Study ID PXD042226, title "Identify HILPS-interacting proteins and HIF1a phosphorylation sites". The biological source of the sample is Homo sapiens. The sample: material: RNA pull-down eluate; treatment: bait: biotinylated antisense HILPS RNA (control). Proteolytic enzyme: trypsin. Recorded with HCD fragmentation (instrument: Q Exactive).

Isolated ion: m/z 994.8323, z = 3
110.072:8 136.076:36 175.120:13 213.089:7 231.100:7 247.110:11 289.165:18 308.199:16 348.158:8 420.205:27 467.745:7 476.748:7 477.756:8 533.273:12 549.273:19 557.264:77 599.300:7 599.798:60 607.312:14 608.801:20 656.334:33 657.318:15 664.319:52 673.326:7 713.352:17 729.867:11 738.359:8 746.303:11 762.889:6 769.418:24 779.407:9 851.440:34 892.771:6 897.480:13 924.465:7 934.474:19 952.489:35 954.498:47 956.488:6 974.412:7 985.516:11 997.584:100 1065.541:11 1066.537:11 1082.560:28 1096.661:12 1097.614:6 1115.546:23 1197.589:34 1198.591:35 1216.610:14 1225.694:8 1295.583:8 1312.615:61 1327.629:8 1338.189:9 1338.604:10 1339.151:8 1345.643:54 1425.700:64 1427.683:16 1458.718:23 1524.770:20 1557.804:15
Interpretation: PPLPSDMLTYTELVLDDQGQLVHMNR
Assignment confidence: secure, 99%
Error: +4.2 ppm
Bond coverage: 21 of 25
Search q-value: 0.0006
From protein: Acetyl-CoA carboxylase 1 (ACACA, Q13085)
Residues: 1625-1650
Observed mass: 2981.475 Da
Termini: one end was not made by the enzyme
Stretches of unproven order: P1-L3, P4-D6
Peaks accounted for:
110.072 8 imm H
136.076 36 imm Y
175.120 13 y1
213.089 7 TE-18 internal
231.100 7 TE internal
247.110 11 unknown
289.165 18 y2
308.199 16 b3
348.158 8 unknown
420.205 27 y3
467.745 7 unknown
476.748 7 unknown
477.756 8 y8^2+
533.273 12 y9-17^2+
549.273 19 unknown
557.264 77 y4
599.300 7 y10^2+
599.798 60 unknown
607.312 14 b6
608.801 20 unknown
656.334 33 y5
657.318 15 unknown
664.319 52 unknown
673.326 7 unknown
713.352 17 y12^2+
729.867 11 unknown
738.359 8 b7
746.303 11 unknown
762.889 6 y13^2+
769.418 24 y6
779.407 9 unknown
851.440 34 b8
892.771 6 unknown
897.480 13 y7
924.465 7 unknown
934.474 19 y16^2+
952.489 35 b9
954.498 47 y8
956.488 6 unknown
974.412 7 unknown
985.516 11 unknown
997.584 100 unknown
1065.541 11 y9-17
1066.537 11 y18^2+
1082.560 28 y9
1096.661 12 unknown
1097.614 6 unknown
1115.546 23 b10
1197.589 34 y10
1198.591 35 b11-18
1216.610 14 b11
1225.694 8 unknown
1295.583 8 y11-17
1312.615 61 y11
1327.629 8 b12-18
1338.189 9 unknown
1338.604 10 unknown
1339.151 8 b24-17^2+
1345.643 54 b12
1425.700 64 y12
1427.683 16 unknown
1458.718 23 b13
1524.770 20 y13
1557.804 15 b14